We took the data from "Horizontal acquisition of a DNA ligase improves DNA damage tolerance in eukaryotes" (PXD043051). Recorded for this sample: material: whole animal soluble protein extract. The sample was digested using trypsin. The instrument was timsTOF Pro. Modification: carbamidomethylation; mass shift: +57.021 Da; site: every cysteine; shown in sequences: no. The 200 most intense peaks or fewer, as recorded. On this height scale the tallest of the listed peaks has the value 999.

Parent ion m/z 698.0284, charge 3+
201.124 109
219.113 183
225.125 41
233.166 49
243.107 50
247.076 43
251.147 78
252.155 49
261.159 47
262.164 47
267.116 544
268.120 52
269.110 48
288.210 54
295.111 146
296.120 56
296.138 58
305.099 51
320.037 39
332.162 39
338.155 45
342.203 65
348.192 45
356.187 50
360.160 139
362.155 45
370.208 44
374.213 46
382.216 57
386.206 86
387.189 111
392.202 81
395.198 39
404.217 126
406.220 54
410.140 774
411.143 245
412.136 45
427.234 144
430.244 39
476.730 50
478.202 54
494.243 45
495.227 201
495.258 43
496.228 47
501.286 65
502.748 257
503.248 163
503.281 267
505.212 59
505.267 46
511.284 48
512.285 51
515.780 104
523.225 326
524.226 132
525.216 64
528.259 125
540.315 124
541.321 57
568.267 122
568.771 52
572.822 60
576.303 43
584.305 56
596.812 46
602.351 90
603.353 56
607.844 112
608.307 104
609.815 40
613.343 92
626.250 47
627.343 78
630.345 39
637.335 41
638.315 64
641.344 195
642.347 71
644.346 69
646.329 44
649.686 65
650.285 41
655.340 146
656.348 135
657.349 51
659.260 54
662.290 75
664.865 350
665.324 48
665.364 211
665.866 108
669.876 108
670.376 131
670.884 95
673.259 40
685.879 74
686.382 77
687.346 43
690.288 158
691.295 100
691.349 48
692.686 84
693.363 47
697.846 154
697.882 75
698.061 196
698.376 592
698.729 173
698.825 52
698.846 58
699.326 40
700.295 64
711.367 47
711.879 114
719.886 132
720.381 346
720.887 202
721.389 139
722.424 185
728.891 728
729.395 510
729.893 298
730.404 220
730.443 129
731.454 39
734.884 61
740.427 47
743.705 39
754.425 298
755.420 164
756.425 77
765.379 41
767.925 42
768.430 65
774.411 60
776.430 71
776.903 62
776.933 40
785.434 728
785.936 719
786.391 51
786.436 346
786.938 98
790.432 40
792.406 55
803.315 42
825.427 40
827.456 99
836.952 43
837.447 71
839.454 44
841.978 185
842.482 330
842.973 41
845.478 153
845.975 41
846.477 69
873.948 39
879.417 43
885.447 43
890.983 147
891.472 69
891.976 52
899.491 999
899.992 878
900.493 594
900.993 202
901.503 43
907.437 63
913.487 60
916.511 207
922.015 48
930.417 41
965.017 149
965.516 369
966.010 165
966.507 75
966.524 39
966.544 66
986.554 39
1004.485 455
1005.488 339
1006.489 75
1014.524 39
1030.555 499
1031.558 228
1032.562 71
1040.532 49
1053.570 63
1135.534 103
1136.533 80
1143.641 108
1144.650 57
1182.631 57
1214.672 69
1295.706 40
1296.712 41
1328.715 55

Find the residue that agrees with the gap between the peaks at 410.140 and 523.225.
The gap is 113.085, which matches leucine or isoleucine (L/I), residue mass 113.084.

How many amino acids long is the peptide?
The peptide has 18 residues.

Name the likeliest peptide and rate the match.
1. YMDIIQNAINADKVVQEK (very strong)

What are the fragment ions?
QN internal at 243.107, MD internal at 247.076, a2 at 267.116, a2 M+1 at 268.120, b2 at 295.111, DII internal at 342.203, MDI internal at 360.160, AINA internal at 370.208, y3-H2O at 386.206, y3-NH3 at 387.189, y3 at 404.217, b3 at 410.140, b3 M+1 at 411.143, IQNA internal at 427.234, a4 at 495.227, a4 M+1 at 496.228, y4 at 503.281, b4-H2O at 505.212, y9++ at 515.780, b4 at 523.225, b4 M+1 at 524.226, y5 at 602.351, y5 M+1 at 603.353, y11++ at 607.844, y12++ at 664.865, y12++ M+1 at 665.364, y12++ M+2 at 665.866, y13-H2O++ at 719.886, y13-NH3++ at 720.381, y13-NH3++ M+1 at 720.887, y13-NH3++ M+2 at 721.389, y13++ at 728.891, y13++ M+1 at 729.395, y13++ M+2 at 729.893, y6 at 730.443, y14-H2O++ at 776.430, y14-H2O++ M+1 at 776.933, y14++ at 785.434, y14++ M+1 at 785.936, b14-H2O++ at 786.391, y14++ M+2 at 786.436, y14++ M+3 at 786.938, y7-H2O at 827.456, y15++ at 841.978, y15++ M+1 at 842.482, y7 at 845.478, y7 M+1 at 846.477, y16-NH3++ at 890.983, y16++ at 899.491, y16++ M+1 at 899.992, y16++ M+2 at 900.493, y16++ M+3 at 900.993, y8 at 916.511, y17++ at 965.017, y9 at 1030.555, y9 M+1 at 1031.558, y9 M+2 at 1032.562, y10 at 1143.641, y10 M+1 at 1144.650, y11 at 1214.672, y12 at 1328.715

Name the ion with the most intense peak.
Peak m/z 899.491 -> y16++: the last 16 residues (DIIQNAINADKVVQEK), charge 2+.

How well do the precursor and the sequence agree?
Calculated m/z 698.0296 implies an error of -1.8 ppm.